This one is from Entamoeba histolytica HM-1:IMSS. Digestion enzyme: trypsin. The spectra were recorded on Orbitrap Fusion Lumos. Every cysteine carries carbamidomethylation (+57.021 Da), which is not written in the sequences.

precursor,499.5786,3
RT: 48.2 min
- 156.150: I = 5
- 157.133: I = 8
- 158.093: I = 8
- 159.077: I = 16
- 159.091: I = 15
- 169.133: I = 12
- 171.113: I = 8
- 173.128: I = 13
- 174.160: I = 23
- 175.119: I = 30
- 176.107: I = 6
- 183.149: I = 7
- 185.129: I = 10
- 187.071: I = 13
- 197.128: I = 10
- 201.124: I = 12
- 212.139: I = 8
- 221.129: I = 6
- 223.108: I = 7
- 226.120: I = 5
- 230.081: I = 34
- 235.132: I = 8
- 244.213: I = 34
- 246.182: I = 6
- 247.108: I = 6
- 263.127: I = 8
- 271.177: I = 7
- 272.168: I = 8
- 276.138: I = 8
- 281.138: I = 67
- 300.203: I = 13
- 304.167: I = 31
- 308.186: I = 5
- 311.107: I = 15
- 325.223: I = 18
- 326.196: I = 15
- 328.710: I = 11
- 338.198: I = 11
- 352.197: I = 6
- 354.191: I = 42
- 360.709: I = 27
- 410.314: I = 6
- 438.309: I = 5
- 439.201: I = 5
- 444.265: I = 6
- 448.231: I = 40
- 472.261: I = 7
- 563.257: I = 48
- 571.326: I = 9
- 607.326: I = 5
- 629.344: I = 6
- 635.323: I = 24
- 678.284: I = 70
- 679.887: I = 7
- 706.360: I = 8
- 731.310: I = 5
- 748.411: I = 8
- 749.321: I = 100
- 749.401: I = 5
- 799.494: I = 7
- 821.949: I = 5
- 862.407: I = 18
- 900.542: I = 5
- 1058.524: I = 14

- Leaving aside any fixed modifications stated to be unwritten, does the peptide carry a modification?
  Yes. Modification entry: oxidation on M2.

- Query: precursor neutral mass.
  By the relation M = (m/z − 1.00728) × 3, M is 1495.714 Da.

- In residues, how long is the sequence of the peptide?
  Peptide length = 12 residues.

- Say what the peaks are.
  158.093 y1-NH3, 159.091 immonium W, 175.119 y1, 247.108 b2-CH4SO, 311.107 b2, 325.223 internal-KPV, 438.309 internal-KPVI, 439.201 b3, 448.231 y3, 472.261 internal-M(ox)KPV, 563.257 y4, 571.326 b5-CH4SO, 607.326 a5, 635.323 b5, 678.284 y5, 731.310 y6-H2O, 748.411 b6, 749.321 y6, 862.407 y7, 1058.524 y9

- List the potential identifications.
    YM(ox)KPVIADDSWR [very high]

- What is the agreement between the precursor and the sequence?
  The computed m/z is 499.5783; the error is therefore +0.7 ppm.

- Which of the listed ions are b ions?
  b2, b3, b5 and b6.

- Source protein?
  CXXC-rich protein (EHI_111990, C4M7I1), residues 67 to 78.